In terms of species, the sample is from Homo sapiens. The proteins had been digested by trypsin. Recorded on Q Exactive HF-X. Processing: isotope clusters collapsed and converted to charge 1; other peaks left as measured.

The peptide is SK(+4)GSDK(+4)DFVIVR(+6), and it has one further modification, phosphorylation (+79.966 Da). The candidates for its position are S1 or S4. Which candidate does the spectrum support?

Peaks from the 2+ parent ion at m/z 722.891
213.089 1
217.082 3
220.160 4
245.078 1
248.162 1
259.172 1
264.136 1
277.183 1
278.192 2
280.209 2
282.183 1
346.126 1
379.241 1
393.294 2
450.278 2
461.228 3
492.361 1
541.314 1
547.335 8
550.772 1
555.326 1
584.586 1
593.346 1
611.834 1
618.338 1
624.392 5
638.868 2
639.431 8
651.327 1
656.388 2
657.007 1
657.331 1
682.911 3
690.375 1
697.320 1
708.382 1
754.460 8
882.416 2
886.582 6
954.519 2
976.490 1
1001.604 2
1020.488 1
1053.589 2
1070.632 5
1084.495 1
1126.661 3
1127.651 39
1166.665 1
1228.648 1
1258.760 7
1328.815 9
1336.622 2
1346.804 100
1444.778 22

S4 is the site: SK(+4)GS(ph)DK(+4)DFVIVR(+6). S4, not S1, is consistent with b2 at 220.160 and b3 at 277.183.

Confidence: 0.99
Ion assignments:
280.209,y2
393.294,y3
492.361,y4
639.431,y5
754.460,y6
886.582,y7
1001.604,y8
220.160,b2
277.183,b3
1070.632,y9-H3PO4
1127.651,y10-H3PO4
259.172,b3-H2O
461.228,b5-H3PO4
593.346,b6-H3PO4
708.382,b7-H3PO4
954.519,b9-H3PO4
1166.665,b11-H3PO4
1444.778,precursor